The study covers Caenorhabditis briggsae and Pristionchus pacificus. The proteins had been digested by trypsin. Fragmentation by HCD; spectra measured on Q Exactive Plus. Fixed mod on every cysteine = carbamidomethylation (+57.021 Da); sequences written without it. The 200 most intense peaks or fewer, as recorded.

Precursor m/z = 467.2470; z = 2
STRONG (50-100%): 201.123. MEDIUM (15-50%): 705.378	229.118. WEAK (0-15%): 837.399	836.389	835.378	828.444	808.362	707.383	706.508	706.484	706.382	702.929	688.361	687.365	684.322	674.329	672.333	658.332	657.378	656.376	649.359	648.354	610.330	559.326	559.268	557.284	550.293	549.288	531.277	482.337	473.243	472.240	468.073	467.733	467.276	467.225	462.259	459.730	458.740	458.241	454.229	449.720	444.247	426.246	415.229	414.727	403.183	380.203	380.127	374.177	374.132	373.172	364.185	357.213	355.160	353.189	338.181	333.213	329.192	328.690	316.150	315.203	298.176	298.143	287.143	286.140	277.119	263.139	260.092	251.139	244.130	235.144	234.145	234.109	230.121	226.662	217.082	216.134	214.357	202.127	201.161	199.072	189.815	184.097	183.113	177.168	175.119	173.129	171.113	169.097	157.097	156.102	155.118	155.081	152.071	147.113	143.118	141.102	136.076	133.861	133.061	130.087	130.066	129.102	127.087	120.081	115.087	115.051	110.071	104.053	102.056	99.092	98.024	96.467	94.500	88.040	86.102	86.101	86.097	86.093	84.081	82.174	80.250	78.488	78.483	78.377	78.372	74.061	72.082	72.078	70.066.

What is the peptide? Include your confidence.
DIGVSEVSK
Est. probability: 0.99

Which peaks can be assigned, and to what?
ion	m/z
imm. V	72.082
imm. K-NH3	84.081
imm. L/I	86.097
a1	88.040
imm. E	102.056
y1-H2O	129.102
y1-NH3	130.087
int(IG-CO)	143.118
y1	147.113
int(GV)	157.097
int(IG)	171.113
int(SE-H2O)	199.072
a2	201.123
a2 13C	202.127
y2-H2O	216.134
int(SE)	217.082
b2	229.118
b2 13C	230.121
y2	234.145
int(GVS)	244.130
b3	286.140
b3 13C	287.143
int(VSE-H2O)	298.143
y3-H2O	315.203
int(VSE)	316.150
y3	333.213
y7++	353.189
int(IGVS)	357.213
int(GVSE)	373.172
int(GVSE) 13C	374.177
int(SEVS)	403.183
y4-H2O	444.247
b5-H2O	454.229
prec-H2O++	458.241
prec-NH3++	458.740
y4	462.259
b5	472.240
b5 13C	473.243
y5-H2O	531.277
y5	549.288
y5 13C	550.293
y6	648.354
y6 13C	649.359
y7-H2O	687.365
y7	705.378
y7 13C	706.382
y7 13C2	707.383

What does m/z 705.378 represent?
The ion y7 accounts for m/z 705.378: the last 7 residues (GVSEVSK), charge 1+.

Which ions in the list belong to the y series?
y1, y2, y3, y4, y5, y6 and y7.

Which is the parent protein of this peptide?
Sacchrp_dh_NADP domain-containing protein (WBGene00205775, A0A2A6CRN5, Pristionchus pacificus), residues 71 to 79.